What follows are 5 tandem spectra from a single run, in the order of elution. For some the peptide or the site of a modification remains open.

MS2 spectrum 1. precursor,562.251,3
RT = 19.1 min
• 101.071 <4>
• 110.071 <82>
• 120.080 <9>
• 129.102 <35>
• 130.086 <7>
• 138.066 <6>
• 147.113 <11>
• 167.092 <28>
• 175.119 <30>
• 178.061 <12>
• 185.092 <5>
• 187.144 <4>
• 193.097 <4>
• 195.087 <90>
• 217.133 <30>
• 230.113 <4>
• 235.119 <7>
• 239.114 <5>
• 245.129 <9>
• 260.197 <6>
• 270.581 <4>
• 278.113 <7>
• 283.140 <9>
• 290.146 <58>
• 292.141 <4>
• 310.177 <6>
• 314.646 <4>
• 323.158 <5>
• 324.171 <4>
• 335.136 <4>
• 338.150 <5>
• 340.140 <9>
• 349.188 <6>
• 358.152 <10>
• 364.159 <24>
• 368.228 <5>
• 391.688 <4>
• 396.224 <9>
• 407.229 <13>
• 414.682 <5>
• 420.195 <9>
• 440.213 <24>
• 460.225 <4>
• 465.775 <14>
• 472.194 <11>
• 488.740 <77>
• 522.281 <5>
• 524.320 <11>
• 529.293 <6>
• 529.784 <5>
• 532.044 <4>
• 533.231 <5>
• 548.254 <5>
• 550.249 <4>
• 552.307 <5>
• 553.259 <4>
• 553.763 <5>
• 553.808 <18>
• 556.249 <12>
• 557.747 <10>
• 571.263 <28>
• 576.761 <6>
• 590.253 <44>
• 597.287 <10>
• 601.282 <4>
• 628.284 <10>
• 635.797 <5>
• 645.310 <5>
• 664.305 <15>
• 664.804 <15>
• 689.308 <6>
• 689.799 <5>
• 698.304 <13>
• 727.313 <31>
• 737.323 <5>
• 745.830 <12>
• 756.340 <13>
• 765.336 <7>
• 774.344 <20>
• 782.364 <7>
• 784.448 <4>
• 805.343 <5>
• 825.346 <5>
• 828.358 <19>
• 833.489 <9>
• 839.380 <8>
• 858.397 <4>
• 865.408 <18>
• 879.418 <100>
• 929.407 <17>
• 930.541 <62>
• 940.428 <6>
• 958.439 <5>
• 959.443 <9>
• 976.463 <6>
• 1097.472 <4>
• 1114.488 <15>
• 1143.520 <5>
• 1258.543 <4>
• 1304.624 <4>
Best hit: no confident match

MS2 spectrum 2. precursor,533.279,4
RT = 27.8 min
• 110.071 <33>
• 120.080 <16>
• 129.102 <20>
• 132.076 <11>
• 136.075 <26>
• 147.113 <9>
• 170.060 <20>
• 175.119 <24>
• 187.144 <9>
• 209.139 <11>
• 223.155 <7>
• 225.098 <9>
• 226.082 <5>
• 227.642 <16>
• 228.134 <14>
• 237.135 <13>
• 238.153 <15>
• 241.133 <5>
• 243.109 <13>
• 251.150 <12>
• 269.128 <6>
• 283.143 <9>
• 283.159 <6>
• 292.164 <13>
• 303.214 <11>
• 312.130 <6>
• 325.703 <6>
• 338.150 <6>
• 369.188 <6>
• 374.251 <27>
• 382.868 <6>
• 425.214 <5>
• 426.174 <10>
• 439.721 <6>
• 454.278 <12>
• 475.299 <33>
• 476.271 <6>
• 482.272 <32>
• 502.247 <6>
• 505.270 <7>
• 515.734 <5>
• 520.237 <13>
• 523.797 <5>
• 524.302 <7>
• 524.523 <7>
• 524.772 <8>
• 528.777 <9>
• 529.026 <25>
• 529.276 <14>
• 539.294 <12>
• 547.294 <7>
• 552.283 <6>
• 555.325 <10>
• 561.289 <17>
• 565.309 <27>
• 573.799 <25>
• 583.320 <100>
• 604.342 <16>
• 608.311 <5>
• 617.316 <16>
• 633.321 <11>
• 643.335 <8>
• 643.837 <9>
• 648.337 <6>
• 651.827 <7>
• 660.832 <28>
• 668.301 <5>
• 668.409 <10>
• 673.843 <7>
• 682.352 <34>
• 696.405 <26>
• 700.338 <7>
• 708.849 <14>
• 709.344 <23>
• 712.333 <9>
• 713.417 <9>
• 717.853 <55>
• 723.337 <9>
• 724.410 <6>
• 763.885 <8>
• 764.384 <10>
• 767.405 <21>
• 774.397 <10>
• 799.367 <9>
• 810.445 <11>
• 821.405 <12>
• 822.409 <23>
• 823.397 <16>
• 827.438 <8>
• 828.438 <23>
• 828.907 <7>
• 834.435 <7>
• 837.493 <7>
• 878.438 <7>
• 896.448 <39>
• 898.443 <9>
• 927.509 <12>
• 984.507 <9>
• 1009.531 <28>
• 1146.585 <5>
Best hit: [Delta:H(2)C(2)]-ERGITINSSHIEYETAKR
Estimated probability: 0.85
Bond coverage: 15 of 17; Source protein: Elongation factor Tu (tuf, A0A2A6EK37)
Peak assignments: immonium H at 110.071, immonium Y at 136.075, y1 at 175.119, internal HI-CO at 223.155, internal SH at 225.098, internal IN at 228.134, y4++ at 238.153, internal HI at 251.150, b5-H2O++ at 283.159, b5++ at 292.164, y2 at 303.214, internal SSH at 312.130, b3 at 369.188, y3 at 374.251, y9+++ at 382.868, internal SSHI at 425.214, internal NSSH at 426.174, y7-H2O++ at 439.721, a4 at 454.278, y4 at 475.299, b4 at 482.272, y8++ at 505.270, parent-H2O++++ at 528.777, parent-NH3++++ at 529.026, parent-NH3++++ isotope at 529.276, b10-H2O++ at 552.283, a5 at 555.325, b10++ at 561.289, b5-H2O at 565.309, y9++ at 573.799, b5 at 583.320, y5 at 604.342, y10-H2O++ at 608.311, y10++ at 617.316, y11-H2O++ at 651.827, y11++ at 660.832, a6 at 668.409, b12-NH3++ at 673.843, b12++ at 682.352, b6 at 696.405, y12-H2O++ at 708.849, y12-NH3++ at 709.344, y12++ at 717.853, b13++ at 763.885, b13++ isotope at 764.384, y6 at 767.405, y13++ at 774.397, b7 at 810.445, y7-H2O at 878.438, y7 at 896.448, b9 at 984.507, y8 at 1009.531, y9 at 1146.585

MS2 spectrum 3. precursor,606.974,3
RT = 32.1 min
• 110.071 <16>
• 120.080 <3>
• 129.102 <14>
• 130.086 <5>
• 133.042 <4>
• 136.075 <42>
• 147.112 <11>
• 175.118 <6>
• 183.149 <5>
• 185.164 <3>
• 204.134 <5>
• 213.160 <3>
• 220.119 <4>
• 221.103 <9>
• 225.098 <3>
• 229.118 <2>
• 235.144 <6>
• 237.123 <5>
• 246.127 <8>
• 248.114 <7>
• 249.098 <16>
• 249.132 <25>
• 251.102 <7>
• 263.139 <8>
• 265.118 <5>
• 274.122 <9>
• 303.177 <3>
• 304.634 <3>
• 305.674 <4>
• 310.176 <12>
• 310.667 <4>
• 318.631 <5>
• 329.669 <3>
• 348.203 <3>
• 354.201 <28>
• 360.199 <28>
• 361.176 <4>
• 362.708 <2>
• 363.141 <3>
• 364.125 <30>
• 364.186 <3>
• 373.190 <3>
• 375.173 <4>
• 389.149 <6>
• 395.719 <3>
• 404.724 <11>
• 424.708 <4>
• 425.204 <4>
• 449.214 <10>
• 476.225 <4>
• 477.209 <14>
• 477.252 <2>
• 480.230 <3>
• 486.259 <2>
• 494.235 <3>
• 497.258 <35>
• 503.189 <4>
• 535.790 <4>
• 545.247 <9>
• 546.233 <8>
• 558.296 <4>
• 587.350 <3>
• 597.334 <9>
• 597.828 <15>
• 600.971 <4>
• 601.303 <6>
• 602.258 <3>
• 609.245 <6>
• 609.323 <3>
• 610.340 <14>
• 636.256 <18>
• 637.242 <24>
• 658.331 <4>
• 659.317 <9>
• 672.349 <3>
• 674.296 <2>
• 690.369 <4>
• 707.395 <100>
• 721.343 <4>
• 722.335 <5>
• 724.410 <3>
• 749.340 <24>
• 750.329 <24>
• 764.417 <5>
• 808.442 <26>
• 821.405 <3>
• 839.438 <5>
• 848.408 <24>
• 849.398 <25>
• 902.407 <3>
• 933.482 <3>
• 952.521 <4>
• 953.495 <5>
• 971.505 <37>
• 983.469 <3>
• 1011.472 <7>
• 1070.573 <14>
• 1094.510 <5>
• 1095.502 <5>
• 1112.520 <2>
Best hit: QHD[Dehydrated]LC[Carbamidomethyl]IVYTPLHGAGR
Estimated probability: 0.55
Peak assignments: immonium H at 110.071, immonium C(cam) at 133.042, immonium Y at 136.075, y1 at 175.118, internal IV-CO at 185.164, internal IV at 213.160, internal VY-CO at 235.144, internal YT-CO at 237.123, internal LC[Carbamidomethyl]-CO at 246.127, b2-H2O at 248.114, b2-NH3 at 249.098, y5++ at 249.132, internal VY at 263.139, internal YT at 265.118, internal LC[Carbamidomethyl] at 274.122, y3 at 303.177, y6++ at 305.674, b5++ at 318.631, internal PLH at 348.203, y7++ at 354.201, y4 at 360.199, b3 at 363.141, internal VYT at 364.186, internal C[Carbamidomethyl]IV at 373.190, b6++ at 375.173, y8-H2O++ at 395.719, y8++ at 404.724, b7++ at 424.708, b4 at 476.225, y9-H2O++ at 477.252, y5-NH3 at 480.230, y9++ at 486.259, y5 at 497.258, y10++ at 535.790, parent-H2O+++ at 600.971, parent-NH3+++ at 601.303, y6 at 610.340, b5 at 636.256, y12++ at 672.349, y7-NH3 at 690.369, y7 at 707.395, a6 at 721.343, b6 at 749.340, y8 at 808.442, b7 at 848.408, y9-H2O at 953.495, y9 at 971.505, b8 at 1011.472, y10 at 1070.573, b9-H2O at 1094.510, b9-NH3 at 1095.502, b9 at 1112.520

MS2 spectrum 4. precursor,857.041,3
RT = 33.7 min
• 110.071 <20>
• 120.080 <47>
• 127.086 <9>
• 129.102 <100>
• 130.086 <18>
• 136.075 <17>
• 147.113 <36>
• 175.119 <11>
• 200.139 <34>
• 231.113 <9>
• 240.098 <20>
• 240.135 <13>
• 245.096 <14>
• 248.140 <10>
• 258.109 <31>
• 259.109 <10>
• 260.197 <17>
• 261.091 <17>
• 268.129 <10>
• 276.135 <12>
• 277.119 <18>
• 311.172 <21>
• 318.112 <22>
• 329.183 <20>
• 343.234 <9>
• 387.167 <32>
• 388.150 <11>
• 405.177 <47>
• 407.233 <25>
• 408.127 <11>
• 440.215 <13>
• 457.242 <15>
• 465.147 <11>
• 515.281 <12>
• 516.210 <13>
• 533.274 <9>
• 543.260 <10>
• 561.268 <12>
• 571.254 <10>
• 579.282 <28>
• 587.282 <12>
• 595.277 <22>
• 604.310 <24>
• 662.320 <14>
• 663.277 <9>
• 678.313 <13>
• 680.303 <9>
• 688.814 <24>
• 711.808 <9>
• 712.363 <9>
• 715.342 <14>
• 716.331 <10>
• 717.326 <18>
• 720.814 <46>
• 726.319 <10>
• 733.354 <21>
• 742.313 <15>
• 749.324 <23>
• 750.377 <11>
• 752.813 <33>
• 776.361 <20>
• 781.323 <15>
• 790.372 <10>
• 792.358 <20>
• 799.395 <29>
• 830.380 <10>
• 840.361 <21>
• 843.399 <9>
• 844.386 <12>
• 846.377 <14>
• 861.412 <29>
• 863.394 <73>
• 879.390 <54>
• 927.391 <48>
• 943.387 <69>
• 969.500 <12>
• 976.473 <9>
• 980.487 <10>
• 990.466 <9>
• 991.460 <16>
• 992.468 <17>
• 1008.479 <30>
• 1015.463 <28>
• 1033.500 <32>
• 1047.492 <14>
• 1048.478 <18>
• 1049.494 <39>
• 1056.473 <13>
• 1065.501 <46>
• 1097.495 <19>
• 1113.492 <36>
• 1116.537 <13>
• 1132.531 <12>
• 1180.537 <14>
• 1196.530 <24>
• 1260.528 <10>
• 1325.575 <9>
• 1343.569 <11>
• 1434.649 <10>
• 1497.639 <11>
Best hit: AKEQFEQFGPMMGLS[Phospho]NMGDMIK
Estimated probability: 0.75
Peak assignments: immonium F at 120.080, y1-H2O at 129.102, y1-NH3 at 130.086, y1 at 147.113, b2 at 200.139, y2 at 260.197, b3-H2O at 311.172, b3 at 329.183, internal EQF-H2O at 387.167, internal EQF at 405.177, b4-NH3 at 440.215, b4 at 457.242, internal KEQF at 533.274, b5-NH3 at 587.282, b5 at 604.310, b6-H2O at 715.342, b6-NH3 at 716.331, b6 at 733.354, y13++ at 752.813, y14++ at 781.323, b7-H2O at 843.399, b7-NH3 at 844.386, b7 at 861.412, a8 at 980.487, b8-H2O at 990.466, b8-NH3 at 991.460, b8-NH3 isotope at 992.468, b8 at 1008.479, b9-H2O at 1047.492, b9-NH3 at 1048.478, b9 at 1065.501

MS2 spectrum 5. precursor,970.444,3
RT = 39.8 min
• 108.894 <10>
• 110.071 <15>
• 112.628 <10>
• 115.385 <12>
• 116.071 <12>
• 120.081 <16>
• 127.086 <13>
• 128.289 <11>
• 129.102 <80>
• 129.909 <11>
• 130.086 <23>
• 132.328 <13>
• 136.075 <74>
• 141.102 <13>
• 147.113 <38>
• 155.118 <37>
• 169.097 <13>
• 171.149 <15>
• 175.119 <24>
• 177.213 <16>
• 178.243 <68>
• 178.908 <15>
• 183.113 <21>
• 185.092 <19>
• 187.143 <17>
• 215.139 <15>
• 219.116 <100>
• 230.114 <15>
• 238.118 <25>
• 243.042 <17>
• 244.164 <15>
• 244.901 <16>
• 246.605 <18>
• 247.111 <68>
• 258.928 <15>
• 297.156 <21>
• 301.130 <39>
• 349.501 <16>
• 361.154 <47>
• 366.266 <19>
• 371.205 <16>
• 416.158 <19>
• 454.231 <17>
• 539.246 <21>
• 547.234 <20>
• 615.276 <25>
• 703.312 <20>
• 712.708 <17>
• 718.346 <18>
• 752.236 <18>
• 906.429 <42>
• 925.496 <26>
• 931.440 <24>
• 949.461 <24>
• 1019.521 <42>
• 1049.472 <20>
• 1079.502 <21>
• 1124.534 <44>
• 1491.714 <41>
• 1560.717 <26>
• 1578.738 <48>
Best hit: M[Oxidation]VNWDPSAETALSDE[Methyl]EVVYKDEHSK
Estimated probability: 0.15
Other possibilities: M[Oxidation]VNWDPSAETALSDEE[Methyl]VVYKDEHSK 0.15
The peaks do not settle the modification site.
Peak assignments for the first candidate: immonium H at 110.071, y1-H2O at 129.102, y1-NH3 at 130.086, immonium Y at 136.075, y1 at 147.113, b2-CH4SO at 183.113, a2 at 219.116, b2 at 247.111, b3-CH4SO at 297.156, b3 at 361.154, y3 at 371.205, internal NWD at 416.158, b4 at 547.234, y5 at 615.276, y7 at 906.429, y20++ at 1124.534, y12 at 1491.714, y13-H2O at 1560.717, y13 at 1578.738

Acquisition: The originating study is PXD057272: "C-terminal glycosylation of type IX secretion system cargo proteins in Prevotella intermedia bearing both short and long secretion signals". Sample from Prevotella intermedia ATCC 25611 = DSM 20706. Conditions of this sample: strain: ATCC 25611; medium: brain-heart infusion and tryptic soy broth with hemin, vitamin K and cysteine; time: 24 h growth. Peptides were produced with trypsin as the protease. The instrument in this experiment was Orbitrap Fusion Lumos.